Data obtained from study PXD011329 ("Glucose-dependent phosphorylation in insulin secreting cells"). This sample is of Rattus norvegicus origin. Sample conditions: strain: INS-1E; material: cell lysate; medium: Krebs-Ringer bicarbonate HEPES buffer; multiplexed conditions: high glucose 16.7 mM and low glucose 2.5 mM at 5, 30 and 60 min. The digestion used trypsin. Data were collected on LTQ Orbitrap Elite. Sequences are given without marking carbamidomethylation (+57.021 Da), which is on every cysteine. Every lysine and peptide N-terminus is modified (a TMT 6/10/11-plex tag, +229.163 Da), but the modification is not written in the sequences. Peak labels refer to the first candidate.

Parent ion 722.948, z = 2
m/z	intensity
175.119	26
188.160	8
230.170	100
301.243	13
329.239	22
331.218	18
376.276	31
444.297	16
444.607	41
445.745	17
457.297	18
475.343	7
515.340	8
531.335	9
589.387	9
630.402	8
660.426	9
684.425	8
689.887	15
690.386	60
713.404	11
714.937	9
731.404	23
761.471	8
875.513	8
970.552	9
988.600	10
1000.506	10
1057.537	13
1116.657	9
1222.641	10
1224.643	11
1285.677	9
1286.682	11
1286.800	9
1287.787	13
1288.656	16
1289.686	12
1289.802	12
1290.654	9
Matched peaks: 376.276: y1 +K, 475.343: y2 +V, 589.387: y3 +N, 660.426: y4 +A, 761.471: y5 +T, 875.513: y6 +N, 988.600: y7 +L, 1116.657: y8 +Q, 329.239: b1 +V, 457.297: b2 +Q, 684.425: b4 +LN, 970.552: b7 +TAN, 301.243: a1, 230.170: intact tag
Suggested sequence: VQLNTANVK (high, 99%)
Formula: C58[13C]8H115N15[15N]2O18 | Protein match: Small ribosomal subunit protein mS31 (Mrps31, B0BN56) | Precursor neutral mass: 1443.881 Da